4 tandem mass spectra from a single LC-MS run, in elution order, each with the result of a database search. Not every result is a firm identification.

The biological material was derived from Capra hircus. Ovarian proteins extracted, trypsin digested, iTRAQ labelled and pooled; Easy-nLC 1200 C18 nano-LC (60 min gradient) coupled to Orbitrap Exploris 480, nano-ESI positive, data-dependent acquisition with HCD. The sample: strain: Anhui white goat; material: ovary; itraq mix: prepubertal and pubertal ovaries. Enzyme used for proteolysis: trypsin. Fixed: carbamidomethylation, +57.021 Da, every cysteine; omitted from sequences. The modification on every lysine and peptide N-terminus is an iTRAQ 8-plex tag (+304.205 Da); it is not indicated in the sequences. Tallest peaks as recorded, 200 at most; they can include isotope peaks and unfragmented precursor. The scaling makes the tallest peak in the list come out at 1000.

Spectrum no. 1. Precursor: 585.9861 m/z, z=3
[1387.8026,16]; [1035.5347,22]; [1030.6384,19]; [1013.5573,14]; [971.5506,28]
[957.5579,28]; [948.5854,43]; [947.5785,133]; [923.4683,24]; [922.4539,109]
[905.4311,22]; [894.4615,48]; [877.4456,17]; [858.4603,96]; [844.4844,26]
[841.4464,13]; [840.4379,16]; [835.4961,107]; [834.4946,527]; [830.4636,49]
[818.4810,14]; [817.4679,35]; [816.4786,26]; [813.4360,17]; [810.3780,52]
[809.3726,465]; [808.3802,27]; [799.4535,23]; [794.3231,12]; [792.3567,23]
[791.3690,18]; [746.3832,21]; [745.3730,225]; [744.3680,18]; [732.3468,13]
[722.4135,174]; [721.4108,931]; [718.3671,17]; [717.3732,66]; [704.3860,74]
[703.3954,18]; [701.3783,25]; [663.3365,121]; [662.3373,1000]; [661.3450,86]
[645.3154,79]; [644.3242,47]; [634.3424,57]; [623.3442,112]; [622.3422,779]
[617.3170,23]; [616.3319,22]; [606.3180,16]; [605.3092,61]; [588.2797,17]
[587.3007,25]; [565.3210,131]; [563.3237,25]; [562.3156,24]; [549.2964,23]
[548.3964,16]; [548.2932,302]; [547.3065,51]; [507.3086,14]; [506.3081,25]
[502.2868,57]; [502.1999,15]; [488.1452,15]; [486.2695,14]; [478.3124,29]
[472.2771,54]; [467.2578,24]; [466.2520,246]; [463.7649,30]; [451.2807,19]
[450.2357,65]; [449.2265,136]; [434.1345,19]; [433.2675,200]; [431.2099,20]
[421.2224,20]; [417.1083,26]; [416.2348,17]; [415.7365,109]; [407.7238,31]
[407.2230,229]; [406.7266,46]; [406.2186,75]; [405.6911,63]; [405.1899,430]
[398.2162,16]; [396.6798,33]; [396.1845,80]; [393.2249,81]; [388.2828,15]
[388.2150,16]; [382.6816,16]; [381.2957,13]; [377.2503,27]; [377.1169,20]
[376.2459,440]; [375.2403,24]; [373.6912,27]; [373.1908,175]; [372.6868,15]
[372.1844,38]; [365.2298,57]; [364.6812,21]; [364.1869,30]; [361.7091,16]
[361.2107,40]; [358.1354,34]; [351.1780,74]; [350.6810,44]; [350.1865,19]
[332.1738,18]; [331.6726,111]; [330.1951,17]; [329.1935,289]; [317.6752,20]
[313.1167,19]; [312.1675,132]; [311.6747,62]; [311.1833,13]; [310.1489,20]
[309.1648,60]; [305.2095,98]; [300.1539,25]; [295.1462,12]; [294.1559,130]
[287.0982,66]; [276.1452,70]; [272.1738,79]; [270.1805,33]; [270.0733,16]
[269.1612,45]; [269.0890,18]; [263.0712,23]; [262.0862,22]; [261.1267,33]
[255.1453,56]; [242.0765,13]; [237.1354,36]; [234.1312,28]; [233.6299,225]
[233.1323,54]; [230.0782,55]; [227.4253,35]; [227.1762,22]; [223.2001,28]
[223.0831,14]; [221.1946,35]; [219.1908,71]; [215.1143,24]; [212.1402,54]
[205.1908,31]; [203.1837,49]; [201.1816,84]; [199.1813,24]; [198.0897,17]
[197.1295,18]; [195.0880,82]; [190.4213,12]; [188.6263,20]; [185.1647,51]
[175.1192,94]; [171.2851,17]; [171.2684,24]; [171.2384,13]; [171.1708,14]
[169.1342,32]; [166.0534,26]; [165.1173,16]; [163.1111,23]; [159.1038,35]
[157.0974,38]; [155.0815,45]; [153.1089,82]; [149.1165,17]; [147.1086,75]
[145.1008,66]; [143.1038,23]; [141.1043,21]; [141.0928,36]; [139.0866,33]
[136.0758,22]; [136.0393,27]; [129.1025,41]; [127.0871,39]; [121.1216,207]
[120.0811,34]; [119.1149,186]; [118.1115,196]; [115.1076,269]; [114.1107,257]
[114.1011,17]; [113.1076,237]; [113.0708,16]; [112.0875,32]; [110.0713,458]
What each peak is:
| m/z | ion |
|---|---|
| 662.3373 | b4 |
| 721.4108 | y7 |
| 622.3422 | y6 |
| 834.4946 | y8 |
| 809.3726 | b5 |
| 110.0713 | imm(H) |
| 376.2459 | b1 |
| 548.2932 | b3 |
| 329.1935 | y3 |
| 115.1076 | tag reporter |
| 114.1107 | tag reporter |
| 466.2520 | y4 |
| 113.1076 | tag reporter |
| 745.3730 | b5-CH4SO |
| 233.6299 | y4^2 |
| 121.1216 | tag reporter |
| 433.2675 | b2 |
| 118.1115 | tag reporter |
| 119.1149 | tag reporter |
| 722.4135 | y7 M+1 |
| 449.2265 | y4-NH3 |
| 947.5785 | y9 |
| 312.1675 | y3-NH3 |
| 565.3210 | y5 |
| 294.1559 | int GVH |
| 663.3365 | b4 M+1 |
| 623.3442 | y6 M+1 |
| 922.4539 | b6 |
| 835.4961 | y8 M+1 |
| 858.4603 | b6-CH4SO |
| 175.1192 | y1 |
| 195.0880 | int HG |
| 393.2249 | int VGVH |
| 272.1738 | y2 |
| 645.3154 | b4-NH3 |
| 351.1780 | int GVHG |
| 704.3860 | y7-NH3 |
| 287.0982 | int GN[Deamidated]N |
| 311.6747 | y6^2 |
| 605.3092 | y6-NH3 |
| 634.3424 | a4 |
| 255.1453 | y2-NH3 |
| 230.0782 | int N[Deamidated]N |
| 233.1323 | int M[Oxidation]L-CO |
| 810.3780 | b5 M+1 |
| 894.4615 | a6 |
| 644.3242 | b4-H2O |
| 155.0815 | int GP |
| 948.5854 | y9 M+1 |
| 129.1025 | int VG-CO |
| 361.2107 | y7^2 |
| 127.0871 | int GP-CO |
| 157.0974 | int VG |
| 237.1354 | int VH |
| 817.4679 | y8-NH3 |
| 261.1267 | int M[Oxidation]L |
| 270.1805 | int LVG |
| 112.0875 | imm(R-NH3) |
| 971.5506 | b7-CH4SO |
| 234.1312 | y4^2 M+1 |
| 377.2503 | b1 M+1 |
| 467.2578 | y4 M+1 |
| 199.1813 | int LL-CO |
| 792.3567 | b5-NH3 |
| 549.2964 | b3 M+1 |
| 905.4311 | b6-NH3 |
| 227.1762 | int LL |
| 262.0862 | int NM[Oxidation] |
| 746.3832 | b5-CH4SO M+1 |
| 434.1345 | int GN[Deamidated]NM[Oxidation] |
| 791.3690 | b5-H2O |
| 330.1951 | y3 M+1 |
| 114.1011 | tag reporter |
| 361.7091 | y7^2 M+1 |
| 606.3180 | y6-NH3 M+1 |
| 311.1833 | y3-H2O |
Candidate peptides:
* AGN[Deamidated]NM[Oxidation]LLVGVHGPR [low, 60%]
* AGNN[Deamidated]M[Oxidation]LLVGVHGPR [very low, 35%]
Protein: Filamin A (FLNA, A0A452E7C9)
Neutral mass: 1754.936 Da

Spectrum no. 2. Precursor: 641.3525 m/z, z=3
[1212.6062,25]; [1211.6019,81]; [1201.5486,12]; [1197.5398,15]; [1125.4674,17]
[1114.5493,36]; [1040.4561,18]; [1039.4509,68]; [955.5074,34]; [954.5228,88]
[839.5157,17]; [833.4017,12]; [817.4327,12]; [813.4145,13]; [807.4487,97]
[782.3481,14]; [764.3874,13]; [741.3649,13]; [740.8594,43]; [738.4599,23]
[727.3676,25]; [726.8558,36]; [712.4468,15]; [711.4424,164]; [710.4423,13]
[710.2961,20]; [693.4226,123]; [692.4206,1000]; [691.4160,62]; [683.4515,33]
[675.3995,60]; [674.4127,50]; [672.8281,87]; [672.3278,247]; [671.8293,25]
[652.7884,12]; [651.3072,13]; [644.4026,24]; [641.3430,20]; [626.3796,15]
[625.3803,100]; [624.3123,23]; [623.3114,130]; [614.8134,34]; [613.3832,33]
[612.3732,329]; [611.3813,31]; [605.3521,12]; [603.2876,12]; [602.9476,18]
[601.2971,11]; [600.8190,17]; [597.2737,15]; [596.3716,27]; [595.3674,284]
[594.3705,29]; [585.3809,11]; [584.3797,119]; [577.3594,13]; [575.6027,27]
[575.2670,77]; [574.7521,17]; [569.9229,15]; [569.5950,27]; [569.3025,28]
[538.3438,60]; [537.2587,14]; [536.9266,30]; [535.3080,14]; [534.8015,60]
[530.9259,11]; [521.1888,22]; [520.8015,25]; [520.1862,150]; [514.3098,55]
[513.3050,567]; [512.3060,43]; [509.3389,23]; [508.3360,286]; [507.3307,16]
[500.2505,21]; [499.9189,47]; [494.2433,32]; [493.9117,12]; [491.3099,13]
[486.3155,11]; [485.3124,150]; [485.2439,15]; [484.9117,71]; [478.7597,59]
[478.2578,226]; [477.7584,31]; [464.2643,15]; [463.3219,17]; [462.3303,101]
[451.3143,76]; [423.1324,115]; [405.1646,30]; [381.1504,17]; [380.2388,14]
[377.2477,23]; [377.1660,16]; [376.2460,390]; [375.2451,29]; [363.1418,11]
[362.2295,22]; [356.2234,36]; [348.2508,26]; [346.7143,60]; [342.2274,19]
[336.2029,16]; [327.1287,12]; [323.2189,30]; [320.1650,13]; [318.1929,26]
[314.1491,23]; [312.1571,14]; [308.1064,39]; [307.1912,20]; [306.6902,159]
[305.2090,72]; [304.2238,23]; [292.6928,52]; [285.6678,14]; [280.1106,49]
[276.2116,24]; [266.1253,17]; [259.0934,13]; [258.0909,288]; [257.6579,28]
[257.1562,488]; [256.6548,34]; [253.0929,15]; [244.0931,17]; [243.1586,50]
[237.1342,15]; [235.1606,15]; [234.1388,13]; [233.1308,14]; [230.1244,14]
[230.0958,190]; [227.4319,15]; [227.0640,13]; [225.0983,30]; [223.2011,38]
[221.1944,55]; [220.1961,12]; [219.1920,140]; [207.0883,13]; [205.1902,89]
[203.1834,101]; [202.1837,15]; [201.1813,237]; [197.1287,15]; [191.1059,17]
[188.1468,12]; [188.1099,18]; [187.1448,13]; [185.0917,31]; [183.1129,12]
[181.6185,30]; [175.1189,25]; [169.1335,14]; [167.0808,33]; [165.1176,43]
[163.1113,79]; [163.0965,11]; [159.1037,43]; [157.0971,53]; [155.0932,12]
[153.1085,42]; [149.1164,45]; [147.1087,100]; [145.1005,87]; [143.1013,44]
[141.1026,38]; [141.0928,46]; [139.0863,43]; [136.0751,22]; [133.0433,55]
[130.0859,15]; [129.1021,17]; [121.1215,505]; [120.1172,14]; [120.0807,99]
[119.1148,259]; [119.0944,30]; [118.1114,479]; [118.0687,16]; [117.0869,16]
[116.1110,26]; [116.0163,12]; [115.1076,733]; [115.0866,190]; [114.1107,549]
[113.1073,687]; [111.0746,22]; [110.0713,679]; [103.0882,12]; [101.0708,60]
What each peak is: -
Candidate peptides: no reliable match
Neutral mass: 1921.036 Da

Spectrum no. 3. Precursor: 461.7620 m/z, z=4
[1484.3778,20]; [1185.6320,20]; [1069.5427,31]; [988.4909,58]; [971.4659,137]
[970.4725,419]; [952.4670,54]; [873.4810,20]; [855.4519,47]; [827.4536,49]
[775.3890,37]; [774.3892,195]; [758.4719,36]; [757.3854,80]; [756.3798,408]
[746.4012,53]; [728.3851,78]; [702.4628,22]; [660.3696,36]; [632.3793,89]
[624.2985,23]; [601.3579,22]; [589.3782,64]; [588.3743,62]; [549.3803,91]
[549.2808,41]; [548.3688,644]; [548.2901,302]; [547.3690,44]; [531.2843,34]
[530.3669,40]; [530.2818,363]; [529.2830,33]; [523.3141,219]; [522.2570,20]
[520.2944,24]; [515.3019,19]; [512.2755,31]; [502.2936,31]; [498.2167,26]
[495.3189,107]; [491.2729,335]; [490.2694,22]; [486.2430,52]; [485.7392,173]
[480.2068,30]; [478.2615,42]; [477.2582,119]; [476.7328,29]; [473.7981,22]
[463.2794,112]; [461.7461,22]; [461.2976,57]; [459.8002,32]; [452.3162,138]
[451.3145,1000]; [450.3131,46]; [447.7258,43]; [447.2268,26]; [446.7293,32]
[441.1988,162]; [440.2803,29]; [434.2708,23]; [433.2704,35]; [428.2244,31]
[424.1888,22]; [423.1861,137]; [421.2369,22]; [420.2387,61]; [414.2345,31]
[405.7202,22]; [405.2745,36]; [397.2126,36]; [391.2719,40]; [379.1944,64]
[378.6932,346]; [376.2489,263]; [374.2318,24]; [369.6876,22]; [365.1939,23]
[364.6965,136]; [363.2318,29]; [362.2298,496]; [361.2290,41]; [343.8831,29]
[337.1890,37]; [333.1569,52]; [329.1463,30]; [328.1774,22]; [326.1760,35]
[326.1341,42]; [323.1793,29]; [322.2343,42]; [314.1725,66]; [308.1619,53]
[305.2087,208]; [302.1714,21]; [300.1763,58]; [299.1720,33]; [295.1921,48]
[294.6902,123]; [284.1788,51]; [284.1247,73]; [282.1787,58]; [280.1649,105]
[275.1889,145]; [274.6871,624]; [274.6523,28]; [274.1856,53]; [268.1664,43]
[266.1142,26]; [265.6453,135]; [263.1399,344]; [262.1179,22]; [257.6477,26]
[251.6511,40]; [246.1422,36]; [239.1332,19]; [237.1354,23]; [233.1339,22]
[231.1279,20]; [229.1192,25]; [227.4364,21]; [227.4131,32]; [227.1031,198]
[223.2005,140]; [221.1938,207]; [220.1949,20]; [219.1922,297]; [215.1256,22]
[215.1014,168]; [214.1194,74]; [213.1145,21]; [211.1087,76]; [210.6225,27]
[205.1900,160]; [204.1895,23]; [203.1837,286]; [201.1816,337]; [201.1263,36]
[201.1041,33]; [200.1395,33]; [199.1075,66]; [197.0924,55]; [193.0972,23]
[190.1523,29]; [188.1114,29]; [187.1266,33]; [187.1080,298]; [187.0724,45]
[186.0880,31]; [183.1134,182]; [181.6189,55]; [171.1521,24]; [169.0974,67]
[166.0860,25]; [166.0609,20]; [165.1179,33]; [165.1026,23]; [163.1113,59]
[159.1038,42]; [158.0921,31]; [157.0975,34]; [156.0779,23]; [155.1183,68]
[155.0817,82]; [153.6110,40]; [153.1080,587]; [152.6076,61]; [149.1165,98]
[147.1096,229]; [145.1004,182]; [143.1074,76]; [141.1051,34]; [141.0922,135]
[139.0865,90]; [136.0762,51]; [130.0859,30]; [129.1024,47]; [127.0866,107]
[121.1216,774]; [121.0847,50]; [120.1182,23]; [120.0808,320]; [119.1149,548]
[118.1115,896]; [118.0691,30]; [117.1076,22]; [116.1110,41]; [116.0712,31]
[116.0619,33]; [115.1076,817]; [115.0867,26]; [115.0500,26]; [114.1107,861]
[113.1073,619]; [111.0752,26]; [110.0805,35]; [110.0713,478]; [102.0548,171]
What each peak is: -
Candidate peptides: unidentified
Neutral mass: 1843.019 Da

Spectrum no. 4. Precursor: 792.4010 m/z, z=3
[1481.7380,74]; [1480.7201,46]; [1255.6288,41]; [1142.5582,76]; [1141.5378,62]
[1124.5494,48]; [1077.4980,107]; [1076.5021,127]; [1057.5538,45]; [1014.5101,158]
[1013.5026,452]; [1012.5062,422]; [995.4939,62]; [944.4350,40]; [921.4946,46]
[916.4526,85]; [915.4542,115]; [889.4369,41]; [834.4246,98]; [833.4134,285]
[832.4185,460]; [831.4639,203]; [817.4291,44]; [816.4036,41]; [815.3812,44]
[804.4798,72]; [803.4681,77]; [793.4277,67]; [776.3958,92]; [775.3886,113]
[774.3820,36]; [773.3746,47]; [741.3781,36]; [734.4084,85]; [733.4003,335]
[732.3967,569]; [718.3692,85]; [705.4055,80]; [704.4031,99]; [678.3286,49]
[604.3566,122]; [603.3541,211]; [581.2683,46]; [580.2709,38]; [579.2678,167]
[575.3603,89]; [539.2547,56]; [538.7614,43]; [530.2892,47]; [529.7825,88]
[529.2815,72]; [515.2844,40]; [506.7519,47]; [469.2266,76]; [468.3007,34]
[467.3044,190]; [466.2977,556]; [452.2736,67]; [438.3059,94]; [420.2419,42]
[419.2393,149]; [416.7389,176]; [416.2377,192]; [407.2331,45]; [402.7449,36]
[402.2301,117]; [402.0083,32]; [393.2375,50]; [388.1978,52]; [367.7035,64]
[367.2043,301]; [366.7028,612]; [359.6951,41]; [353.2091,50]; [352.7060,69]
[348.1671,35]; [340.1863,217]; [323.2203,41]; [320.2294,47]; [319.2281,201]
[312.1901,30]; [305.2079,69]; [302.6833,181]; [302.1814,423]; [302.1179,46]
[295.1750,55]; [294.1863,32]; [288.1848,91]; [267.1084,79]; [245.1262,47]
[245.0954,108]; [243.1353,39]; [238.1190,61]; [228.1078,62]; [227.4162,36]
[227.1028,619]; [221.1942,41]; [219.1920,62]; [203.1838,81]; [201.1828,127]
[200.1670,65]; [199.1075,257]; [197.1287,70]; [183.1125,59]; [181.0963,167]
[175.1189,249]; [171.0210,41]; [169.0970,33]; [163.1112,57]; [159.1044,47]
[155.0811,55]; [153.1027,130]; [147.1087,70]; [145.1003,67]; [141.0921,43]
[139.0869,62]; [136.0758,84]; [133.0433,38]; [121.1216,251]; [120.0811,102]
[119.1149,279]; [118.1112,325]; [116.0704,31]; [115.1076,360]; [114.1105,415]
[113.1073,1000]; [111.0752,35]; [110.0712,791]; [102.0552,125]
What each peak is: -
Candidate peptides: not identified
Neutral mass: 2374.181 Da